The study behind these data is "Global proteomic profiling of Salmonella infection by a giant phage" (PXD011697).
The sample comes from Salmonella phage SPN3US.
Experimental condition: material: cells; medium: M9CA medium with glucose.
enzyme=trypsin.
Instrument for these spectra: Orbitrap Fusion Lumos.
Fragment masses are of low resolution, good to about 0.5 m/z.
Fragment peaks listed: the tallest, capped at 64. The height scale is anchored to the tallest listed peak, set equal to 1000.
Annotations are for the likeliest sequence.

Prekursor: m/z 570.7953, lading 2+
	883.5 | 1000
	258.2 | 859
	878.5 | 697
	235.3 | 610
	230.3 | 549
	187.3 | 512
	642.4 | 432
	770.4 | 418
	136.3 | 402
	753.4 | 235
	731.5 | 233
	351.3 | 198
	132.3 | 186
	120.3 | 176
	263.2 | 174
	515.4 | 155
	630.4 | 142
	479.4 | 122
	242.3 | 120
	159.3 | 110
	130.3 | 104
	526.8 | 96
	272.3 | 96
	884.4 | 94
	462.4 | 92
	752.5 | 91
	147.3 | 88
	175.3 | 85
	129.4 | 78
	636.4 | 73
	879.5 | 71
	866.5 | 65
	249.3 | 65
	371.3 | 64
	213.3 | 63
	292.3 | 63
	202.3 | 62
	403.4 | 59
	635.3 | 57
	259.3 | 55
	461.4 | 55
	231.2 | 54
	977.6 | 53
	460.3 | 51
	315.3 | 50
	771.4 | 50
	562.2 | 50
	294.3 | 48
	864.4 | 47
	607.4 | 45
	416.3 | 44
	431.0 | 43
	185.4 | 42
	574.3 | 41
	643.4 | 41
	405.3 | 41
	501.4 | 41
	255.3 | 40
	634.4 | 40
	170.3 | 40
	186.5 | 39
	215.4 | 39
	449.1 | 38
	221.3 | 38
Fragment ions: 120.3 is immonium F, 136.3 is immonium Y, 147.3 is y1, 159.3 is immonium W, 230.3 is a2, 258.2 is b2, 294.3 is y2, 351.3 is y3, 371.3 is b3, 461.4 is y4-H2O, 462.4 is y4-NH3, 479.4 is y4, 642.4 is y5, 643.4 is y5 iso1, 752.5 is y6-H2O, 753.4 is y6-NH3, 770.4 is y6, 771.4 is y6 iso1, 866.5 is y7-NH3, 883.5 is y7, 884.4 is y7 iso1, 977.6 is b8-NH3
Likeliest peptide: AWLQYQGFK [possible]; else AWIQYQGFK [possible]
Leucine and isoleucine cannot be told apart here.
Observed mass: 1139.576 Da